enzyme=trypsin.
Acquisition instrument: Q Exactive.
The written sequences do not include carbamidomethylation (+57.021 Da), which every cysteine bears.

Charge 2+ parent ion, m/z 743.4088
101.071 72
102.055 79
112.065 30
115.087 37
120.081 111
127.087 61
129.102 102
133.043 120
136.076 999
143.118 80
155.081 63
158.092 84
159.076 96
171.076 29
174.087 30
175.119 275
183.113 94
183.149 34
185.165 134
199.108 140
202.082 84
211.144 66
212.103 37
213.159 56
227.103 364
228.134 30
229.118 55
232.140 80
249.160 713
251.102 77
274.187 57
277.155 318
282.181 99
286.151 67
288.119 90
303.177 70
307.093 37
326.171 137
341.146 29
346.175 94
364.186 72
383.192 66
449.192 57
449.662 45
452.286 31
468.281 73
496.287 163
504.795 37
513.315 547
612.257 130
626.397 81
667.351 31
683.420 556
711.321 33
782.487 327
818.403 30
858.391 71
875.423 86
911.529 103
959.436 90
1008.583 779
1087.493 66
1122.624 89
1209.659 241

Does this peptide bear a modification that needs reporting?
No, none to report.

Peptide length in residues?
Peptide length = 14 residues.

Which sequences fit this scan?
IYSNPEVGLPLAGR (secure)

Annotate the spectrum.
{"136.076": "imm(Y)", "1008.583": "y10", "249.160": "a2", "683.420": "y7", "513.315": "y5", "227.103": "PE internal", "782.487": "y8", "277.155": "b2", "175.119": "y1", "1209.659": "y12", "496.287": "y5-NH3", "199.108": "PE-CO internal", "326.171": "PEV internal", "911.529": "y9", "282.181": "PLA internal", "346.175": "b3-H2O", "1122.624": "y11", "202.082": "SN internal", "158.092": "y1-NH3", "626.397": "y6", "232.140": "y2", "102.055": "imm(E)", "251.102": "YS internal", "364.186": "b3", "303.177": "y3", "286.151": "y3-NH3", "211.144": "LP internal", "383.192": "PEVG internal", "229.118": "EV internal", "504.795": "y10^2", "212.103": "NP internal", "183.149": "LP-CO internal", "174.087": "SN-CO internal", "341.146": "NPE internal"}

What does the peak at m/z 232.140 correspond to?
m/z 232.140 is y2: the last 2 residues (GR), charge 1+.

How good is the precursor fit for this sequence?
Theoretical m/z = 743.4066, thus error = +2.9 ppm.

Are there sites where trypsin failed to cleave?
None were missed.